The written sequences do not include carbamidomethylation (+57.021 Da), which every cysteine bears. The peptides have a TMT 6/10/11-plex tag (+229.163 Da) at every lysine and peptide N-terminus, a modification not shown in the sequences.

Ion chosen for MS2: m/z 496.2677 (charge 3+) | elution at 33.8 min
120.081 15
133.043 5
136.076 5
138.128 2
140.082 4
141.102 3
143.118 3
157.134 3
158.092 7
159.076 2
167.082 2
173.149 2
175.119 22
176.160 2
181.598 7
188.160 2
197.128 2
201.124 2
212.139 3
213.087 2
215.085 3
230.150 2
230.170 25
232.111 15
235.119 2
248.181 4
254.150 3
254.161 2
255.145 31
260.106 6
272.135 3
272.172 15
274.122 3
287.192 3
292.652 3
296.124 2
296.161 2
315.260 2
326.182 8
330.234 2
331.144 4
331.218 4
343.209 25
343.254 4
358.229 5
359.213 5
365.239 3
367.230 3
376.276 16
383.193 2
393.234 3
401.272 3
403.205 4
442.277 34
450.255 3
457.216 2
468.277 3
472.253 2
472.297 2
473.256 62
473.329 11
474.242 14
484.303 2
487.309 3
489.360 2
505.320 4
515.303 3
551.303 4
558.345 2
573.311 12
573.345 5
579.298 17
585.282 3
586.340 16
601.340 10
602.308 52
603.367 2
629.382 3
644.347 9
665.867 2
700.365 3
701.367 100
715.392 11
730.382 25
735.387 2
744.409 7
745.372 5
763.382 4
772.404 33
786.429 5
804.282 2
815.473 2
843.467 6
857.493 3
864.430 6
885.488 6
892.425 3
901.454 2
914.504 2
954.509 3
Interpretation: GADIDALCVAPR (99%)
PTMs: only the fixed ones; Chemical formula: C60[13C]4H108N17[15N]O20S; Share of listed intensity explained: 62%; Bonds covered: 11 of 11; Measured neutral mass: 1485.781 Da; Stretches of unproven order: none
Matched peaks: 701.37 (b5); 473.26 (b3); 602.31 (y5); 442.28 (y4); 772.40 (b6); 255.15 (y2-NH3); 230.17 (cleaved tag); 343.21 (y3); 175.12 (y1); 586.34 (b4); 232.11 (int(CV-CO)); 272.17 (y2); 715.39 (y6); 326.18 (y3-NH3); 744.41 (a6); 158.09 (y1-NH3); 260.11 (int(CV)); 885.49 (b7); 133.04 (immonium C(cam)); 786.43 (y7); 358.23 (b2); 331.14 (int(CVA)); 585.28 (y5-NH3); 287.19 (b1); 857.49 (a7); 274.12 (int(LC)); 558.35 (a4); 330.23 (a2); 901.45 (y8); 254.16 (y2-H2O)

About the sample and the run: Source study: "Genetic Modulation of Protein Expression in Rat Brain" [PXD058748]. Source organism: Rattus norvegicus. Recorded for this sample: material: whole brain. For digestion, trypsin was used. How were the spectra acquired? On Orbitrap Fusion, using HCD.